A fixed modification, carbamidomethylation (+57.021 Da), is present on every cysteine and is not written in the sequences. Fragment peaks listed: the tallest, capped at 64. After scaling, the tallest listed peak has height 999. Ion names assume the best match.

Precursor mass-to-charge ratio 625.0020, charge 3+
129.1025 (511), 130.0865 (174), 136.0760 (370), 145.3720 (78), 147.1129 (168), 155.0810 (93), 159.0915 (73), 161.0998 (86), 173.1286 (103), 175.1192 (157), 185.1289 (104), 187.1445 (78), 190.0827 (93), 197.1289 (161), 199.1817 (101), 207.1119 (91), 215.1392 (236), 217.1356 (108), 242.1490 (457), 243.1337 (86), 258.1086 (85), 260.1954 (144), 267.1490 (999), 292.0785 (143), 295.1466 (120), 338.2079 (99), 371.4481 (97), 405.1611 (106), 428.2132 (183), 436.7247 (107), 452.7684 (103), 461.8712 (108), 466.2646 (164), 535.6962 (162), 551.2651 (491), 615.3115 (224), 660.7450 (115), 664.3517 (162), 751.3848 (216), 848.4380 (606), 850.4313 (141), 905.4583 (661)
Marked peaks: 129.10: y1-H2O, 130.09: y1-NH3, 147.11: y1, 215.14: a2, 242.15: int(ALG), 243.13: b2, 258.11: int(ADA), 260.20: y2, 338.21: b3-H2O, 405.16: int(ICM), 428.21: int(QLAD), 466.26: b4-H2O, 551.27: y4, 664.35: y5, 751.38: y6, 848.44: y7, 905.46: y8
Proposed peptides:
- ELLQLADALGPSICMLK isolated at M+1, 90%
Chemical formula: C82H142N20O25S2 | Bonds covered: 8 of 16 | From protein: Uridine 5'-monophosphate synthase (UMPS, P11172) | Residues: 265-281 | Taxon: Homo sapiens | Neutral mass: 1871.984 Da (M+1 peak) | Order taken from the database: E1-L2, L3-L9, C14-M15

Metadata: The sample under study is from Homo sapiens. The sample: material: colon mucosa biopsy; clinical group: rheumatoid arthritis, gastrointestinal healthy; method: label-free LC-MS/MS, Q Exactive Plus, positive DDA. enzyme=trypsin. The fragmentation method was HCD.